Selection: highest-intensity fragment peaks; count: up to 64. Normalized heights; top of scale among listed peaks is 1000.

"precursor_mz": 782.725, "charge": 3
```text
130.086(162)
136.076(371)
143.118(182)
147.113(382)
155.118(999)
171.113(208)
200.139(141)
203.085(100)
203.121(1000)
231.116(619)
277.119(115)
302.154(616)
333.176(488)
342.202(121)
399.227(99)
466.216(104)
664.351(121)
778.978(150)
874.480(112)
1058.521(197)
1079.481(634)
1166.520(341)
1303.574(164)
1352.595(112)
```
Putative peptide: VMAVLDILSTHSPDEEYIGEK (highly likely, 90%)
Modified residues: none
Chemical formula: C103H164N24O36S
Monoisotopic mass: 2345.1461 Da
Share of listed intensity explained: 74%
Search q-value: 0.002
Order taken from the database: V1-M2, V4-T10, P13-I18, G19-E20
Peak labels:
y1-NH3	130.086
immonium Y	136.076
int AV-CO	143.118
y1	147.113
int AV	171.113
int MA	203.085
a2	203.121
b2	231.116
b3	302.154
y3	333.176
int LDI	342.202
y19++	1058.521
y9	1079.481
y10	1166.520
y11	1303.574

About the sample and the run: Source organism: Cajanus cajan. Sample conditions: material: leaf. The protein sample was treated with trypsin for digestion. Measurements were performed with Q Exactive HF as the instrument.